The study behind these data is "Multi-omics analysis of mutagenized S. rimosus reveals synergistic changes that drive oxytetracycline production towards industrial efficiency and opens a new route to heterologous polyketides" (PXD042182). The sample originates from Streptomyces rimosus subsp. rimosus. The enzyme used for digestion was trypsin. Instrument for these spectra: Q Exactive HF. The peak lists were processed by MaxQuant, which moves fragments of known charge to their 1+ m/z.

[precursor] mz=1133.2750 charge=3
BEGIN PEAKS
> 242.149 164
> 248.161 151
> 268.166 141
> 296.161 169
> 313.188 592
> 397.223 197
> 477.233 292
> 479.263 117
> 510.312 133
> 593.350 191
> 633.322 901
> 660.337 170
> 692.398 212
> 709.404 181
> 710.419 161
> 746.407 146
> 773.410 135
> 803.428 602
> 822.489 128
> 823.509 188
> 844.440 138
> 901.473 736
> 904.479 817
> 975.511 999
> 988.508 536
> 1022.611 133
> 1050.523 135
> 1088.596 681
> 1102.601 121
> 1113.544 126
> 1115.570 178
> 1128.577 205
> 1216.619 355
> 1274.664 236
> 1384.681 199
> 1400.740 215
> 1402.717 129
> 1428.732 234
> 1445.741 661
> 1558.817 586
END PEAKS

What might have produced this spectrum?
QAIPLWLTVIC(cam)GMLGSVLGNWLATGIGVNDTK
ID confidence: high

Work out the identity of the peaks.
975.51 is y10, 633.32 is y6, 904.48 is y9, 901.47 is y18 2+, 1088.60 is y11, 1445.74 is y14, 803.43 is y8, 313.19 is b3, 1558.82 is y15, 477.23 is y4, 1274.66 is y12, 397.22 is int(PLW), 709.40 is b6, 296.16 is b3-NH3, 248.16 is y2, 746.41 is y7, 1022.61 is b9, 510.31 is int(IPLW), 822.49 is b7

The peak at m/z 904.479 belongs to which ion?
m/z 904.479 represents y9, namely the last 9 residues (TGIGVNDTK), charge 1+.

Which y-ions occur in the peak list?
y2, y4, y6, y7, y8, y9, y10, y11, y12, y14, y15 and y18.

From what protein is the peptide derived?
Signal peptidase (SRIMR7_32005, A0ABY3ZA79), residues 25 to 56.

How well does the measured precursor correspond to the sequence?
Compared with the calculated m/z (1133.2719), the error amounts to +2.8 ppm.